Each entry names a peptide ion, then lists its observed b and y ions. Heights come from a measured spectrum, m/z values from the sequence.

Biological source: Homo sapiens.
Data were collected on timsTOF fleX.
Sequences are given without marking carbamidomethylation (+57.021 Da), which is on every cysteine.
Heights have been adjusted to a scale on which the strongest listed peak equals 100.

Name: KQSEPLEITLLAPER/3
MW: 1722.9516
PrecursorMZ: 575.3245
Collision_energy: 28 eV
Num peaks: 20
400.237 44 y7++
401.214 18 y3
406.711 47 b7++
456.779 58 y8++
472.251 58 y4
473.235 15 b4
513.777 34 b9++
570.288 45 b5
570.319 39 b10++
585.336 95 y5
626.369 16 y11++
683.372 45 b6
698.420 54 y6
799.467 49 y7
812.415 100 b7
912.551 37 y8
925.499 31 b8
1026.547 27 b9
1139.631 21 b10
1252.715 25 b11

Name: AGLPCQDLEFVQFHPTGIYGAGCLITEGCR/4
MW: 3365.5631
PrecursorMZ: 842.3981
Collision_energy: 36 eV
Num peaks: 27
335.150 40 y2
392.171 33 y3
504.734 29 y8++
521.214 31 y4
533.244 5 y9++
597.274 21 y11++
622.261 100 y5
627.292 28 b6
678.805 33 y12++
735.345 74 y6
735.347 56 y13++
848.429 23 y7
855.403 25 b8
870.414 23 b15++
949.449 19 b17++
984.445 20 b9
1005.991 36 b18++
1008.460 15 y8
1065.482 15 y9
1087.522 4 b19++
1116.033 32 b20++
1131.514 10 b10
1151.552 34 b21++
1180.062 34 b22++
1230.582 27 b11
1260.078 22 b23++
1316.620 21 b24++

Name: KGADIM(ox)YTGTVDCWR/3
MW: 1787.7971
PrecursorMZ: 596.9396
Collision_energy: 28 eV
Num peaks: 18
372.188 9 b4
448.713 49 b8++
485.272 36 b5
497.724 58 y8++
521.229 30 y3
527.747 100 b10++
579.256 57 y9++
632.307 28 b6
636.256 23 y4
652.774 51 y10++
735.324 52 y5
795.371 25 b7
836.372 53 y6
893.393 35 y7
953.440 28 b9
994.441 42 y8
1054.487 45 b10
1157.504 22 y9

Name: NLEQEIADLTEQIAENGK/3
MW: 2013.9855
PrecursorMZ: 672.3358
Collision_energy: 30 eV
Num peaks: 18
357.177 56 b3
447.220 41 y4
485.235 22 b4
495.249 71 y9++
518.257 75 y5
614.278 75 b5
631.341 37 y6
727.362 66 b6
759.400 79 y7
798.399 20 b7
888.442 9 y8
894.437 100 y16++
913.426 68 b8
989.490 55 y9
1026.510 41 b9
1102.574 40 y10
1256.600 12 b11
1288.638 11 y12

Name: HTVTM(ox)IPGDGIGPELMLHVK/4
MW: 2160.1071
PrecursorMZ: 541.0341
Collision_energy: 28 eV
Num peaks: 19
338.182 56 b3
370.728 25 y6++
383.240 11 y3
483.776 100 y8++
496.324 65 y4
512.286 98 y9++
586.265 87 b5
627.365 68 y5
683.363 12 y13++
699.349 71 b6
731.890 95 y14++
740.449 64 y6
869.491 49 y7
966.544 77 y8
968.451 12 b9
1023.566 36 y9
1136.650 62 y10
1193.671 11 y11
1195.578 14 b12

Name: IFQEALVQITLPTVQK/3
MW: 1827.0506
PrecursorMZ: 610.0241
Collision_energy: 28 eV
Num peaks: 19
343.216 32 y6++
374.240 41 y3
389.218 34 b3
450.282 50 y8++
475.287 67 y4
518.261 48 b4
572.340 100 y5
589.298 47 b5
685.424 41 y6
702.382 82 b6
784.456 20 y14++
786.472 88 y7
801.451 15 b7
899.556 41 y8
929.509 51 b8
1027.615 24 y9
1042.593 40 b9
1126.683 28 y10
1143.641 36 b10

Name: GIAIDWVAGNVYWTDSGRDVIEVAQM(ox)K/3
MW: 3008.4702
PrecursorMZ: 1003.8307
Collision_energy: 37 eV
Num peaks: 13
355.234 98 b4
422.207 90 y3
656.340 88 b6
755.409 85 b7
826.446 85 b8
834.439 60 y7
1048.534 87 y9
1088.526 55 b20++
1092.523 100 y19++
1096.579 48 b11
1128.042 95 y20++
1177.576 90 y21++
1328.129 42 y23++

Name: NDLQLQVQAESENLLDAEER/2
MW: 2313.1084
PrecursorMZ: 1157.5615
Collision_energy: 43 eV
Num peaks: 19
230.077 43 b2
304.162 93 y2
343.161 48 b3
433.204 71 y3
471.220 100 b4
504.241 37 y4
584.304 39 b5
619.268 58 y5
712.362 72 b6
732.352 24 y6
811.431 41 b7
939.489 41 b8
959.479 44 y8
1010.527 11 b9
1088.522 39 y9
1139.569 9 b10
1175.554 60 y10
1375.634 20 y12
1503.692 39 y13

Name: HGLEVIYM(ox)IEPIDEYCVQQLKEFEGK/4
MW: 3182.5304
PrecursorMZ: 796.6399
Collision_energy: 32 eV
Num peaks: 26
333.177 30 y3
406.719 67 b7++
437.214 41 b4
480.236 100 b8++
480.245 78 y4
536.283 46 b5
536.778 52 b9++
601.300 42 b10++
649.367 43 b6
649.826 48 b11++
683.345 70 y11++
737.383 6 y6
812.430 46 b7
828.403 24 b14++
829.398 59 y13++
850.467 20 y7
886.912 28 y14++
943.454 64 y15++
959.466 28 b8
991.980 56 y16++
1056.501 42 y17++
1072.550 55 b9
1113.043 42 y18++
1201.592 33 b10
1268.093 6 y20++
1365.683 23 y11

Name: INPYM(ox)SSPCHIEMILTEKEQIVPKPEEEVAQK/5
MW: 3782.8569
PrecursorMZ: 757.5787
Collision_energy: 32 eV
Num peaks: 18
465.232 100 y8++
488.250 48 b4
577.806 41 y10++
747.912 98 y13++
788.833 61 b13++
832.405 44 y7
929.457 10 y8
941.002 56 y16++
952.441 62 b16++
1048.068 63 y18++
1057.552 54 y9
1066.433 26 b9
1104.610 18 y19++
1154.605 21 y10
1209.561 57 b20++
1234.651 53 y21++
1315.637 65 b22++
1359.723 22 y23++

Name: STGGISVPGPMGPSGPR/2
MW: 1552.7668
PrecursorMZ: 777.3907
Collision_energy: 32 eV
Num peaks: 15
329.193 27 y3
416.214 17 b5
416.225 14 y4
503.246 18 b6
570.299 12 y6
602.314 15 b7
699.367 25 b8
701.340 21 y7
798.393 14 y8
855.414 12 y9
952.467 100 y10
984.482 3 b11
1051.535 15 y11
1138.556 14 b13
1138.567 3 y12